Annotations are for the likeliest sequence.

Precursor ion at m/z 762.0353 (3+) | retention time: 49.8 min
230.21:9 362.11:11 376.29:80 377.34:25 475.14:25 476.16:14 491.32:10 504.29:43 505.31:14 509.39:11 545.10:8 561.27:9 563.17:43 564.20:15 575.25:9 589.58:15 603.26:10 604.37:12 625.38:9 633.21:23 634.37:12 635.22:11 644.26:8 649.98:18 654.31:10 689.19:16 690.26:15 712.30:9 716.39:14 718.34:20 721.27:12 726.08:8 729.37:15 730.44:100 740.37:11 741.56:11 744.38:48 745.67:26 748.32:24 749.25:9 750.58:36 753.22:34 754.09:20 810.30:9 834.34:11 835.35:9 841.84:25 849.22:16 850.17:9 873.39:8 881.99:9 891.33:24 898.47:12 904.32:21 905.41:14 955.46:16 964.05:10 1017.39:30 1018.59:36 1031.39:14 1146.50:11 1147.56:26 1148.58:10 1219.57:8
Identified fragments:
y1: 376.29
y2: 504.29
y3: 633.21
y4: 748.32
y5: 849.22
b3: 563.17
b6: 904.32
b7: 1017.39
b7^2: 509.39
b10^2: 718.34
b13^2: 891.33
b13-H2O^2: 881.99
y1 13C: 377.34
y2 13C: 505.31
b3 13C: 564.20
y4 13C: 749.25
y5 13C: 850.17
b6 13C: 905.41
Peptide call: (+229.16)-DMSPPFIC(+57.02)EETDEQK(+229.16), probability 0.99
Molecular formula: C92[13C]8H156N20[15N]2O34S2
Precursor error: +1.6 ppm
Matched intensity: 35%
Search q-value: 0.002
Protein: EH domain-binding protein 1 (EHBP1, Q8NDI1)
Protein positions: 708-722
Order not fixed by the main ion series: D1-S3, P4-F6, C8-E10

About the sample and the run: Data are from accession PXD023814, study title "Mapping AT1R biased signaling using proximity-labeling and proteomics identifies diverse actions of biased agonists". The sample material stems from Homo sapiens. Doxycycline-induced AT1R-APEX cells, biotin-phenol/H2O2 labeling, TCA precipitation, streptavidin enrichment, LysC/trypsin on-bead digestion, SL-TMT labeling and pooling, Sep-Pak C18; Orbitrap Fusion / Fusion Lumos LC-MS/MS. Sample conditions: material: cells (streptavidin-enriched proximity-labeled proteins); genotype: doxycycline-inducible AT1R-APEX overexpression; extract: biotin-streptavidin enrichment; method: TMT multiplexed labeling, Orbitrap. The digestion used trypsin. Fragmentation by CID. Fragments were measured at unit resolution, so match them within 0.5 m/z.